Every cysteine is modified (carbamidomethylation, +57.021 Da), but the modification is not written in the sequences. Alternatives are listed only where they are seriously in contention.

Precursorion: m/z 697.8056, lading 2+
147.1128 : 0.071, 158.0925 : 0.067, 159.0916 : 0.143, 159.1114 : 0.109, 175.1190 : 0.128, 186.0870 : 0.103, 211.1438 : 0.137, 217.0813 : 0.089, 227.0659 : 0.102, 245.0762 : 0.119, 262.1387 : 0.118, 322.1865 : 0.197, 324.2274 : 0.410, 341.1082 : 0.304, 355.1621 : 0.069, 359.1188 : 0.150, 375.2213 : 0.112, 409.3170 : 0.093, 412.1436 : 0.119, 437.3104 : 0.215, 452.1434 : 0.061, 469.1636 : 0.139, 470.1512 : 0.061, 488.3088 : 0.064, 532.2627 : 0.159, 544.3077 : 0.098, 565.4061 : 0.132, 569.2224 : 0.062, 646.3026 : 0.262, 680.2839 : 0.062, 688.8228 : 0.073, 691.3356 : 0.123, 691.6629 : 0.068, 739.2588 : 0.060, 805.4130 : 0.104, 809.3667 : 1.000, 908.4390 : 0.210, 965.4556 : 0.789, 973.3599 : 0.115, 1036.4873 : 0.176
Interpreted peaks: {"y1 +R": 175.1190, "y4 +GNW": 532.2627, "y5 +N": 646.3026, "y6 +Y": 809.3667, "y7 +V": 908.4390, "y8 +G": 965.4556, "y9 +A": 1036.4873, "b2 +ED": 245.0762, "b3 +N": 359.1188, "y1-NH3": 158.0925, "b2-H2O": 227.0659, "b3-H2O": 341.1082, "b4-H2O": 412.1436, "b5-H2O": 469.1636, "b5-NH3": 470.1512, "b6-NH3": 569.2224, "a2": 217.0813, "int. NA": 186.0870, "imm W": 159.0916}
Best candidate: EDNAGVYNGNWR
Conf.: high, 99%
PTMs: none
Elemental formula: C59H83N19O21
Monoisotopic mass: 1393.6011 Da
Error: -3.2 ppm
Share of listed intensity explained: 63%
Bonds covered: 8 of 11
Precursor neutral mass: 1393.597 Da
Order not shown by the fragments: E1-D2, G9-W11

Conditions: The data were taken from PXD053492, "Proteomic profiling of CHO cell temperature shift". organism=Cricetulus griseus. Sample details: strain: CHO-K1 (monoclonal antibody producing); material: cells; medium: SFM-II; treatment: temperature shift to 31 °C. enzyme=trypsin. Which instrument and fragmentation? Orbitrap Eclipse and HCD.